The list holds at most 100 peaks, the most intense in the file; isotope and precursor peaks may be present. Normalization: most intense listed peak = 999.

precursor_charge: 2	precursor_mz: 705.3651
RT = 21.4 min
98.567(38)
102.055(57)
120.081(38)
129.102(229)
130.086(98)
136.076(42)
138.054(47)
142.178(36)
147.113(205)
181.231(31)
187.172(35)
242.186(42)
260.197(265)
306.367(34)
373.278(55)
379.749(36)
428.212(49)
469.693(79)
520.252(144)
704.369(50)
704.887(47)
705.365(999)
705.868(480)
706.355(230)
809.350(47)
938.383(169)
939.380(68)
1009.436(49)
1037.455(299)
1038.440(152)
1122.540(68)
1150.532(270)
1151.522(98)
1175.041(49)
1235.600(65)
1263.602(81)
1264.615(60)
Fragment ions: 147.113 = y_1, 260.197 = y_2, 373.278 = y_3, 520.252 = b_4, 809.350 = b_7, 938.383 = b_8, 469.693 = b_8++, 1037.455 = b_9, 1150.532 = b_10, 1263.602 = b_11, 129.102 = y_1-H2O, 130.086 = y_1-NH3, 242.186 = y_2-H2O, 1235.600 = y_11-H2O, 1122.540 = a_10, 705.365 = prec++, 102.055 = imm(E), 120.081 = imm(F), 705.868 = prec++ isotope, 939.380 = b_8 isotope, 1264.615 = b_11 isotope
Candidate peptides:
* RTFDSSDEVILK, high
Mods: none; Chemical formula: C61H100N16O22; Calculated mass: 1408.7198 Da; Explained intensity: 79%; Bond coverage: 6 of 11; Source protein: Histone lysine demethylase PHF8 (PHF8, Q9UPP1); Neutral mass: 1408.716 Da

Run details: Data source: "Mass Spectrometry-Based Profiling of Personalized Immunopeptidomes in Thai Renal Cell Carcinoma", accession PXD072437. Source organism: Homo sapiens. Recorded for this sample: material: kidney tumour tissue; clinical group: renal cell carcinoma; extract: HLA class I immunopeptides (W6/32 immunoprecipitation); fraction: 2. The experiment did not involve protease digestion of the sample. Instrument = Q Exactive HF.